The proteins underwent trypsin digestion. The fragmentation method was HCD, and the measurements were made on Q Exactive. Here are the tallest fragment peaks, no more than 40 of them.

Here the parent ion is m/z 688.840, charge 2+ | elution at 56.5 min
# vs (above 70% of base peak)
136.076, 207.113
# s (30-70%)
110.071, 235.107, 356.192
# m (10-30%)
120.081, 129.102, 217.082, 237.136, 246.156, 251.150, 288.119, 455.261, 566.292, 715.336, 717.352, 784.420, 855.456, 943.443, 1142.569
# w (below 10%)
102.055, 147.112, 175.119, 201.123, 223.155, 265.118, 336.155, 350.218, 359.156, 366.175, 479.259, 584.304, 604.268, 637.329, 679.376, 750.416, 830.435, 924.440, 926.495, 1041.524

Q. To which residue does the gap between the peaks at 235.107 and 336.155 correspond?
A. Observed difference: 101.048. Matching residue: threonine (T). Residue mass: 101.048.

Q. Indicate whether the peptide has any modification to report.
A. No, nothing to report.

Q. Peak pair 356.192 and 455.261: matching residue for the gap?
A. Gap: 99.069 | Match: valine (V) | Residue mass: 99.068

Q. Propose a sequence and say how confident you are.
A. AYTDAASLEVHLS (prob. 0.99)

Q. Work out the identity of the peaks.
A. immonium Y 136.076, a(2) 207.113, y(3) 356.192, immonium H 110.071, b(2) 235.107, internal TDA 288.119, internal HL 251.150, internal TD 217.082, y(5)-H2O 566.292, y(7) 784.420, y(8) 855.456, y(11) 1142.569, y(4) 455.261, internal VH 237.136, y(6)-H2O 679.376, y(9) 926.495, y(10) 1041.524, y(2)-H2O 201.123, internal EVH 366.175, y(5) 584.304, internal HL-CO 223.155, internal TDAA 359.156, internal LEVH 479.259, internal YT 265.118, b(3) 336.155, immonium E 102.055, internal VHL 350.218

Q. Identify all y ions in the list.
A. y3, y4, y5, y7, y8, y9, y10 and y11.

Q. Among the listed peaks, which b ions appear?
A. b2 and b3.

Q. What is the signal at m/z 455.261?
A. The signal at m/z 455.261 corresponds to y(4), namely the last 4 residues (VHLS), charge 1+.